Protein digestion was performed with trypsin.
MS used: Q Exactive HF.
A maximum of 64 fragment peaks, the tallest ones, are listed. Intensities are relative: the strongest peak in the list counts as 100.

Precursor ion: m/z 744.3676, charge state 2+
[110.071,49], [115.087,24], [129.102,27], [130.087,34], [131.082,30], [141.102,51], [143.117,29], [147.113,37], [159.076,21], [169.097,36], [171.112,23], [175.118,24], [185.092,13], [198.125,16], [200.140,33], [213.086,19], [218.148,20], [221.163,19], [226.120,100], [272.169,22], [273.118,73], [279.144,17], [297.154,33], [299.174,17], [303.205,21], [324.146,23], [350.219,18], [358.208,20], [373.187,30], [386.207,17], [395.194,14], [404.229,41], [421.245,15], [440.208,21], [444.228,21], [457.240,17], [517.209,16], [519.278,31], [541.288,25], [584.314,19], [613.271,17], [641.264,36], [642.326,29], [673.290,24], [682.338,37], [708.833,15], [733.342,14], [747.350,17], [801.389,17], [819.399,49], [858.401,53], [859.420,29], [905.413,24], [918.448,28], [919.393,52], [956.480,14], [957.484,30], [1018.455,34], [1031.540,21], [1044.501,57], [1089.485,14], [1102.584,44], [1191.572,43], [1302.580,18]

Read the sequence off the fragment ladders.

Neutral precursor mass: 1486.721 Da, from m/z 744.3676 at charge 2+.

Reading from the C-terminal end, the y series starts at water plus a proton (19.018):
y1 147.113: +128.095 = K
y2 218.148: +71.035 = A
y3 404.229: +186.081 = W
y4 541.288: +137.059 = H
y5 642.326: +101.038 = T
y7 858.401: +216.075 = maybe D + T, or E + S; order not shown
y8 957.484: +99.083 = V
y9 1044.501: +87.017 = S
y10 1191.572: +147.071 = F
Going from the last y ion to the whole peptide (MH+): 296.16 = an unassigned stretch

Take a proton (1.007) as the start and read the b series from the N-terminus:
b2 169.097: +168.090 = maybe A + P; order not shown
b3 297.154: +128.057 = Q
b4 444.228: +147.074 = F

Putting the steps together: [168.090 Da]QFSV[216.075 Da]THWAK. This is not a full sequence.

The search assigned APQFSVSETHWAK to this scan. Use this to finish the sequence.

168.090 Da is AP, whose residues add up to 168.090.
216.075 Da is SE, whose residues add up to 216.075.
Whole peptide: calculated 1486.720 Da, measured 1486.721.

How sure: 99%
Peak labels:
- 1044.50: y9
- 858.40: y7
- 141.10: a2
- 110.07: H immonium
- 1191.57: y10
- 404.23: y3
- 147.11: y1
- 169.10: b2
- 130.09: y1-NH3
- 200.14: y2-H2O
- 297.15: b3
- 957.48: y8
- 373.19: internal-PQF
- 642.33: y5
- 129.10: y1-H2O
- 541.29: y4
- 444.23: b4
- 218.15: y2
- 279.14: b3-H2O
Probably co-isolated: SANIALVHYTDGVK (2+), giving b2 159.08, b3 273.12, b5 457.24, y5 519.28, y6 682.34, y7 819.40, y10 1102.58